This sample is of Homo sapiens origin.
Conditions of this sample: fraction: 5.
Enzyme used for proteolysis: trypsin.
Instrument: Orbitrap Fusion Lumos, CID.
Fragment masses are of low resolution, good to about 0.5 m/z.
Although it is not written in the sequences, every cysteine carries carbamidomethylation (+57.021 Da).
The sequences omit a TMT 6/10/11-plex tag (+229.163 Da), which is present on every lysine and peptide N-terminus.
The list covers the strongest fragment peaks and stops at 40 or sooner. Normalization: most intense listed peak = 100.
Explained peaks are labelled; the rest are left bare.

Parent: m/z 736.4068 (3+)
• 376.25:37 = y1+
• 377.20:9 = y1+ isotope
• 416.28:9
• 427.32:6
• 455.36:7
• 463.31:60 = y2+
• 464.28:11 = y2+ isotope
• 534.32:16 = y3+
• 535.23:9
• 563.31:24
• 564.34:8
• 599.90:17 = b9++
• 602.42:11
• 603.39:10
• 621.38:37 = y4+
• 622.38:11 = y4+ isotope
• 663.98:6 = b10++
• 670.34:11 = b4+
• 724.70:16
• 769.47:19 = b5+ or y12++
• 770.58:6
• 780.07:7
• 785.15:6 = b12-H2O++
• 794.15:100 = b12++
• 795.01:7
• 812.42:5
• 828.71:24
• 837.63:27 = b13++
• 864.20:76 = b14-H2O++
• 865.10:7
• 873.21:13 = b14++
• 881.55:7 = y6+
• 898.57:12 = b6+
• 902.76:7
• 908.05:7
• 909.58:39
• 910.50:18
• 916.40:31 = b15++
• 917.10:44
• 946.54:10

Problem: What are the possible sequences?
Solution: NINVVEGNEQFISASK, probability 0.99

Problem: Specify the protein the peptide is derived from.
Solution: Serine protease 1 (PRSS1, P00760, Bos taurus), residues 77 to 92.

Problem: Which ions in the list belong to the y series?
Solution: y1, y2, y3, y4 and y6.

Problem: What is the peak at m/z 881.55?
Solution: The identity of the m/z 881.55 peak is y6+: the last 6 residues (FISASK), charge 1+.